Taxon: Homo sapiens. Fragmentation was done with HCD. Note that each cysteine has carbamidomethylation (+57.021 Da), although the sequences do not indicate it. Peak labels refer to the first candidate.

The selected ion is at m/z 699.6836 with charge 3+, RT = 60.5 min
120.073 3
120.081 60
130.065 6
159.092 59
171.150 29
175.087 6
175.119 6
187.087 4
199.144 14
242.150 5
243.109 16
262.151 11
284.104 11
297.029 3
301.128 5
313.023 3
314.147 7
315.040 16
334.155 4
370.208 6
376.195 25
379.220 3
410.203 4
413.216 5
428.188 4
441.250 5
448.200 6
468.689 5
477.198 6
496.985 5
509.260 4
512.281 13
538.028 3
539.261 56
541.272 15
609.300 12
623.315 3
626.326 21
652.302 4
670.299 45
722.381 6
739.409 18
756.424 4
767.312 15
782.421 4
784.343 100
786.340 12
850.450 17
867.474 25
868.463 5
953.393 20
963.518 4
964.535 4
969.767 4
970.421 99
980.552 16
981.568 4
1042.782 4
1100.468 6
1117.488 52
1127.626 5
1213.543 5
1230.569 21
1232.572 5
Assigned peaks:
y1 +R	175.119
y2 +S	262.151
y3 +N	376.195
y4 +Y	539.261
y5 +M	670.299
y6 +N	784.343
y7 +W	970.421
y8 +F	1117.488
y9 +L	1230.569
b2 +VV	199.144
b4 +NQ	441.250
b5 +A	512.281
b6 +N	626.326
b7 +L	739.409
b8 +Q	867.474
b9 +L	980.552
b10 +F	1127.626
y6-NH3	767.312
y7-NH3	953.393
y7-NH3 2+	477.198
y8-NH3	1100.468
y9-NH3	1213.543
b6-NH3	609.300
b7-NH3	722.381
b8-NH3	850.450
b9-NH3	963.518
a2	171.150
int. LQ	242.150
int. NQ	243.109
int. WN	301.128
int. NQA	314.147
int. FW	334.155
int. VNQA	413.216
int. NQAN	428.188
int. FWN	448.200
immonium F	120.081
immonium W	159.092
Proposed peptides: {"VVNQANLQLFWNMYNSR": 0.99}
Modifications: none
Formula: C94H141N27O26S
Theoretical neutral mass: 2096.0262 Da
Protein: Protein NDRG4 (NDRG4, Q9ULP0)
Position in protein: 192-208
Taxon: Homo sapiens
Order not shown by the fragments: N3-Q4